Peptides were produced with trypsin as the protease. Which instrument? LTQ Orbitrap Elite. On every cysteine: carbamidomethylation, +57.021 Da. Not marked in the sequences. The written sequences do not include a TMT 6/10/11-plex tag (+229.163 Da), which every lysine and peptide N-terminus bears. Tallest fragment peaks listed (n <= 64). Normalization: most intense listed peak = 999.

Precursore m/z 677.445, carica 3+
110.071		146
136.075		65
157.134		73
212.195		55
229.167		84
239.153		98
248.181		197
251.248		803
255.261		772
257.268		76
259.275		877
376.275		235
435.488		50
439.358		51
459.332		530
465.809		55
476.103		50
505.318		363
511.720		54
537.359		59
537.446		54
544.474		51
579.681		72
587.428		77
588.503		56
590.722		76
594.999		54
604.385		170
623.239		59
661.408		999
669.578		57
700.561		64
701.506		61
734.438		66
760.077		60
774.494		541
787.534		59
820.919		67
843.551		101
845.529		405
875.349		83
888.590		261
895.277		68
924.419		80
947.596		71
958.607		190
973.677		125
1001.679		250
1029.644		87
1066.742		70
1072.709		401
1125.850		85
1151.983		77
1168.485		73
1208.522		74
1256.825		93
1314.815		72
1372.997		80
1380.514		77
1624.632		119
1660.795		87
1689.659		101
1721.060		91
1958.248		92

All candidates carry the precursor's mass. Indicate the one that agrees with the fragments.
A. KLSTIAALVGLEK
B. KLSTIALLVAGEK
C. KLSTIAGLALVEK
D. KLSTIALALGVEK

D
Matched b and y ions stand at 11 for A, 10 for B, 10 for C and 14 for D.

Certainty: 0.99
Marked peaks: 376.275 [y1 +K], 505.318 [y2 +E], 604.385 [y3 +V], 661.408 [y4 +G], 774.494 [y5 +L], 845.529 [y6 +A], 958.607 [y7 +L], 1029.644 [y8 +A], 587.428 [b1 +K], 787.534 [b3 +LS], 888.590 [b4 +T], 1001.679 [b5 +I], 1072.709 [b6 +A], 1256.825 [b8 +LA], 973.677 [a5]